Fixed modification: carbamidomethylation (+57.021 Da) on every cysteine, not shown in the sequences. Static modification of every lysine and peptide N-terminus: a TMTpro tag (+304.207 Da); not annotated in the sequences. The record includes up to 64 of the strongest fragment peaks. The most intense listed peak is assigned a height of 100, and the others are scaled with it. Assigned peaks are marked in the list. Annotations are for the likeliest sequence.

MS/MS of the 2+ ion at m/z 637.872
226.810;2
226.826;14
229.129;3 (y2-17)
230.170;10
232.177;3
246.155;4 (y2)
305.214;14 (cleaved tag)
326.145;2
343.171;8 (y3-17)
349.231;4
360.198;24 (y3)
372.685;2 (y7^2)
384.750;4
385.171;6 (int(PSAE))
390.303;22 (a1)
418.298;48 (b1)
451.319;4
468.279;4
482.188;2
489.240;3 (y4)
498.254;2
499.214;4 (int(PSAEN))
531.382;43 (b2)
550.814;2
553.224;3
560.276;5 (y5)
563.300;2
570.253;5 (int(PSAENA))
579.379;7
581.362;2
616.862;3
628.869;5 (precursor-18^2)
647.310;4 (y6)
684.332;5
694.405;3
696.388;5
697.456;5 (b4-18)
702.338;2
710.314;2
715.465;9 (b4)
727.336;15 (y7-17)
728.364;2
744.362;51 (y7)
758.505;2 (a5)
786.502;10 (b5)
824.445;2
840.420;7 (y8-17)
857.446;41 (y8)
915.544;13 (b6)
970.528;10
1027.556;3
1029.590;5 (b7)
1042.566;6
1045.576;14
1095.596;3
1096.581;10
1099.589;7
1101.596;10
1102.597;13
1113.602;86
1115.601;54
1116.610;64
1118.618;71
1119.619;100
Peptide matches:
1. ILPSAENAR, 0.99
PTMs: only the fixed ones | Calculated mass: 1273.7315 Da | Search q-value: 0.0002 | From protein: ABC transporter permease (sufB, Q6MRA6) | Location: 382-390 | Organism: Bdellovibrio bacteriovorus | Order taken from the database: A8-R9

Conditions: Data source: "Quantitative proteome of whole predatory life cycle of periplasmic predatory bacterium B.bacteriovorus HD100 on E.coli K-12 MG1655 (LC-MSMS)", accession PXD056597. Sample origin: Bdellovibrio bacteriovorus HD100. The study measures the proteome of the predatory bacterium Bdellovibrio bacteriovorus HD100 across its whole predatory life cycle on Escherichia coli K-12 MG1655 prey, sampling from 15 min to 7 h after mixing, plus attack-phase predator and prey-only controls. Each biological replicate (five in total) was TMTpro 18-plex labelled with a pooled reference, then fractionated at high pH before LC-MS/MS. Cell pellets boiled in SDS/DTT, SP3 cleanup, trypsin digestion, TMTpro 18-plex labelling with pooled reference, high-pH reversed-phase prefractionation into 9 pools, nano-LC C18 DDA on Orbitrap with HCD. Sample details: strain: HD100 and K-12 MG1655; material: cell pellet; genotype: wild type; medium: Ca/HEPES buffer. Cleaved with trypsin. Recorded on Orbitrap Fusion Lumos.